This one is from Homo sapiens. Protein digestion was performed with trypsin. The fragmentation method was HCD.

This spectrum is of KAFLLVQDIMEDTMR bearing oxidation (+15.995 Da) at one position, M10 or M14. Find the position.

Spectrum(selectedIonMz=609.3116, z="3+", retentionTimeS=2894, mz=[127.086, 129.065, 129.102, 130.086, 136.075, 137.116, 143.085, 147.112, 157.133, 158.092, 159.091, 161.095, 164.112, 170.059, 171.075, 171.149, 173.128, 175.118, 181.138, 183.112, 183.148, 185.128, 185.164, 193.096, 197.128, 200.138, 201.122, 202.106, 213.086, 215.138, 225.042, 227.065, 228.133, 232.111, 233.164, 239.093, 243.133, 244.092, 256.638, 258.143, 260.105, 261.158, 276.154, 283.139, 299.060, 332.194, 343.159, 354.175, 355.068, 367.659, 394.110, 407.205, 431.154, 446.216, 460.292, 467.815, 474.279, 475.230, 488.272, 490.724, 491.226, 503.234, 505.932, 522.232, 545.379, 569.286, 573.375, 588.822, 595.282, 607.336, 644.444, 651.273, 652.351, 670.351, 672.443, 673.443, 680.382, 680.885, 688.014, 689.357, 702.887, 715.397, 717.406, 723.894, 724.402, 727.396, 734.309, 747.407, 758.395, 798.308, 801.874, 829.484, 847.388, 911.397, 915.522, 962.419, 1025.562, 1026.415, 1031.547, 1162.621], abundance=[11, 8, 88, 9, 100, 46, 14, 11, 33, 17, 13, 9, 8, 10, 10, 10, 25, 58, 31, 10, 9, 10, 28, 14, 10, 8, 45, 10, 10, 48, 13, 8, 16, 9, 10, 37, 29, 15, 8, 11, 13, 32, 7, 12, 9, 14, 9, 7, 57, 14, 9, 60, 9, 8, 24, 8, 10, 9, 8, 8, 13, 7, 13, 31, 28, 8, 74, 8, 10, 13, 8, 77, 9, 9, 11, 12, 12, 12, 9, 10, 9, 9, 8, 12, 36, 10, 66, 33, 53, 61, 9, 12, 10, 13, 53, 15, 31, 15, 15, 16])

Localization to M10 is in line with y3 at 407.205, y4 at 522.232 and y5 at 651.273; localization to M14 is not. The site is M10, that is, KAFLLVQDIM(+15.99)EDTMR.

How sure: confident
What each peak is:
| m/z | ion |
|---|---|
| 175.118 | y1 |
| 407.205 | y3 |
| 522.232 | y4 |
| 651.273 | y5 |
| 798.308 | y6 |
| 911.397 | y7 |
| 1026.415 | y8 |
| 200.138 | b2 |
| 460.292 | b4 |
| 573.375 | b5 |
| 672.443 | b6 |
| 915.522 | b8 |
| 158.092 | y1-NH3 |
| 734.309 | y6-CH4SO |
| 847.388 | y7-CH4SO |
| 962.419 | y8-CH4SO |
| 183.112 | b2-NH3 |
| 545.379 | a5 |
| 644.444 | a6 |
| 332.194 | AFL internal |
| 343.159 | VQD internal |